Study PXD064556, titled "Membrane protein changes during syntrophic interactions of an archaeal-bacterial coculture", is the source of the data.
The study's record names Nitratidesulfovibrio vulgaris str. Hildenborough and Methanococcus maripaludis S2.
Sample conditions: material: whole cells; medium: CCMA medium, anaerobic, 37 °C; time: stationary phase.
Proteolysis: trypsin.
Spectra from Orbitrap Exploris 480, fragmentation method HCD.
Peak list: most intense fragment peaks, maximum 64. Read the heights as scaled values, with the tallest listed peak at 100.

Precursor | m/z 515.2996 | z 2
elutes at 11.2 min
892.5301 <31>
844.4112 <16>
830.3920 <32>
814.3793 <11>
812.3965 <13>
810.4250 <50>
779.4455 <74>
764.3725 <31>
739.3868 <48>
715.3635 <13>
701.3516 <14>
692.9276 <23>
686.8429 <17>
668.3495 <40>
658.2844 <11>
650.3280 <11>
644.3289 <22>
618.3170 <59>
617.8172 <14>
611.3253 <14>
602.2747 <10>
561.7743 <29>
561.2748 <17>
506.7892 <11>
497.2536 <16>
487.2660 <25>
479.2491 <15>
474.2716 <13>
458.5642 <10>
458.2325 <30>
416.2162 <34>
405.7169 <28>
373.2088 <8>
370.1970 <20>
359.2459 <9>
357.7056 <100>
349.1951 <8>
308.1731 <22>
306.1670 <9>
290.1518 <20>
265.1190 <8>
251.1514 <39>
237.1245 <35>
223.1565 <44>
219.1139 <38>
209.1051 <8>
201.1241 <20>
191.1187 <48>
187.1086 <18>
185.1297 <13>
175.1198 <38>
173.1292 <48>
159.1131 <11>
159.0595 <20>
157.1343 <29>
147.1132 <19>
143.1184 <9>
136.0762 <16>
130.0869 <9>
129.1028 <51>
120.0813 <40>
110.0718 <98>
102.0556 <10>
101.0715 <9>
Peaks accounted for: 175.1198 y1 +R; 779.4455 y6; 892.5301 y7 +L; 251.1514 b2 +HL; 223.1565 a2; 506.7892 prec-NH3++; 102.0556 Imm-E; 110.0718 Imm-H; 136.0762 Imm-Y
Likeliest peptide: HLAEYLKR
Confidence: 90%
Also possible: none
Modified residues: none
Chemical formula: C47H76N14O12
Error: +7.7 ppm
Share of listed intensity explained: 22%
Bonds covered: 3 of 7
Protein match: Transcriptional regulator, TetR family (DVU_2819, Q727N6)
Organism: Nitratidesulfovibrio vulgaris
Order not shown by the fragments: A3-K7